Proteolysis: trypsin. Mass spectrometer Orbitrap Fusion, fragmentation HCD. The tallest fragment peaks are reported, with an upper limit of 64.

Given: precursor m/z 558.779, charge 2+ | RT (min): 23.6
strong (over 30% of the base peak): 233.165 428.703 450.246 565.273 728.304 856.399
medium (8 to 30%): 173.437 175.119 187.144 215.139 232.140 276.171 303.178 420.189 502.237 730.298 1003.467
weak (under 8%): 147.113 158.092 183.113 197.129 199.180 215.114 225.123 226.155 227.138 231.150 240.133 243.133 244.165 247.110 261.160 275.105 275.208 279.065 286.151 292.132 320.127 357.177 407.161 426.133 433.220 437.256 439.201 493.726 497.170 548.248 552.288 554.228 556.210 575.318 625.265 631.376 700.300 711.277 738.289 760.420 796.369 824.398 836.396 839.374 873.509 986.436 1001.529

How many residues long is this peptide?
Number of residues: 9.

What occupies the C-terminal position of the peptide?
R, that is, arginine.

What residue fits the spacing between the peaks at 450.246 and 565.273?
Difference 115.027, in line with aspartate (D) (residue mass 115.027).

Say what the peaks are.
| m/z | ion |
|---|---|
| 175.119 | y1 +R |
| 232.140 | y2 +G |
| 303.178 | y3 +A |
| 450.246 | y4 +F |
| 565.273 | y5 +D |
| 728.304 | y6 +M(+31.99) |
| 856.399 | y7 +K |
| 428.703 | y7++ |
| 1003.467 | y8 +F |
| 502.237 | y8++ |
| 261.160 | b2 +IF |
| 552.288 | b4 +KM(+31.99) |
| 158.092 | y1-NH3 |
| 215.114 | y2-NH3 |
| 286.151 | y3-NH3 |
| 433.220 | y4-NH3 |
| 548.248 | y5-NH3 |
| 711.277 | y6-NH3 |
| 839.374 | y7-NH3 |
| 420.189 | y7-NH3++ |
| 986.436 | y8-NH3 |
| 493.726 | y8-NH3++ |
| 796.369 | b6-H2O |
| 233.165 | a2 |
| 276.171 | internal-FK |
| 279.065 | internal-M(+31.99)D |
| 292.132 | internal-KM(+31.99) |
| 407.161 | internal-KM(+31.99)D |
| 426.133 | internal-M(+31.99)DF |
| 439.201 | internal-FKM(+31.99) |
| 497.170 | internal-M(+31.99)DFA |
| 554.228 | internal-FKM(+31.99)D |

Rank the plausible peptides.
IFKM(+31.99)DFAGR
P(correct): 90%

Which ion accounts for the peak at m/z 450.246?
At m/z 450.246: y4, corresponding to the last 4 residues (FAGR), charge 1+.

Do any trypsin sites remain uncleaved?
Number missed: 1, directly after K3.

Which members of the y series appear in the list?
y1, y2, y3, y4, y5, y6, y7 and y8.